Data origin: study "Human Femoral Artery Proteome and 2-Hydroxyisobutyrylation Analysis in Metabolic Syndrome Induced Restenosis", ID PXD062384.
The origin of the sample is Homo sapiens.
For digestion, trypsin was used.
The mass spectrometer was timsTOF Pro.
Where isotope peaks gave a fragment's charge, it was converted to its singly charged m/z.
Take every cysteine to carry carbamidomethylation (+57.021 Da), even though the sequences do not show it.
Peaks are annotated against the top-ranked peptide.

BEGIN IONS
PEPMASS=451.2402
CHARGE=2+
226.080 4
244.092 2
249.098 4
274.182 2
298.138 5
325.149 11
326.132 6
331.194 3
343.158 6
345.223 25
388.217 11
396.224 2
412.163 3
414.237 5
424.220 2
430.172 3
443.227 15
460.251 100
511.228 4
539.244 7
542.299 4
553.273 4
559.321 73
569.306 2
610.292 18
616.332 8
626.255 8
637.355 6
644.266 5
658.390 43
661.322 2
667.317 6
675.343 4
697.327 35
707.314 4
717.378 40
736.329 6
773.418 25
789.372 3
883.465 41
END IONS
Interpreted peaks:
274.182  y2
345.223  y3
460.251  y4
559.321  y5
658.390  y6
773.418  y7
244.092  b2
343.158  b3
443.227  y4-NH3
542.299  y5-NH3
226.080  b2-H2O
325.149  b3-H2O
326.132  b3-NH3
424.220  b4-H2O
539.244  b5-H2O
610.292  b6-H2O
Ranking:
* QDVVN[Deamidated]AVR - 0.99
Precursor mass error: -0.7 ppm
Cleavages seen: 6 of 7
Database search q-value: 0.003
Order not shown by the fragments: V7-R8